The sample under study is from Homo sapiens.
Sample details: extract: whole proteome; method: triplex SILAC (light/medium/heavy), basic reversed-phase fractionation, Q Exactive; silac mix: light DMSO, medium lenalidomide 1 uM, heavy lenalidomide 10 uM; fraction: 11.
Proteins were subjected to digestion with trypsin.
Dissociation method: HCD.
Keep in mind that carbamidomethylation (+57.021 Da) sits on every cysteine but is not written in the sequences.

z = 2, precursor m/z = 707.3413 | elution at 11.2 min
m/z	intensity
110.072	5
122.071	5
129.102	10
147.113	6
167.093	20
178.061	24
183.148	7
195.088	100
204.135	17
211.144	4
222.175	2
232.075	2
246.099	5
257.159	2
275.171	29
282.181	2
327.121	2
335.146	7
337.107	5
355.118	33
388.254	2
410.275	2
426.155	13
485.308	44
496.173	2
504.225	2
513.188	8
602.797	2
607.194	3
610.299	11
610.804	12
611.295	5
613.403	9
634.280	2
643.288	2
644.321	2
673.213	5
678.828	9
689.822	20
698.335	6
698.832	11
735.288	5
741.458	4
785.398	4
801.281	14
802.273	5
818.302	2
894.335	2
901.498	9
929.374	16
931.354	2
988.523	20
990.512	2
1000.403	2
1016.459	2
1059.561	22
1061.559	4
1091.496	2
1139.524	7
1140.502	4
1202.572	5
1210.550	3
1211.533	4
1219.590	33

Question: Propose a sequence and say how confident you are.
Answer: GHCASCQKPIAGK (confident)

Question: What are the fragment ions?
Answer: 110.072 immonium H, 129.102 y1-H2O, 147.113 y1, 167.093 a2, 183.148 PI-CO internal, 195.088 b2, 204.135 y2, 211.144 PI internal, 232.075 CA internal, 257.159 y3-H2O, 275.171 y3, 282.181 PIA internal, 327.121 a3, 355.118 b3, 388.254 y4, 410.275 KPIA internal, 426.155 b4, 485.308 y5, 504.225 SCQK internal, 513.188 b5, 610.299 y11²⁺, 610.804 y11²⁺ isotope, 613.403 y6, 634.280 b12²⁺, 673.213 b6, 678.828 y12²⁺, 698.335 parent-H2O²⁺, 698.832 parent-NH3²⁺, 741.458 y7, 801.281 b7, 901.498 y8, 929.374 b8, 988.523 y9, 1059.561 y10, 1202.572 y11-NH3, 1210.550 b11, 1219.590 y11

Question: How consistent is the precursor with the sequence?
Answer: The error is +1.9 ppm relative to the theoretical m/z of 707.3399.

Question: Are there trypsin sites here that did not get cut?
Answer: No missed sites.

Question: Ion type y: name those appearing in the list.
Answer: y1, y2, y3, y4, y5, y6, y7, y8, y9, y10, y11 and y12.

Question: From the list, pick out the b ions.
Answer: b2, b3, b4, b5, b6, b7, b8, b11 and b12.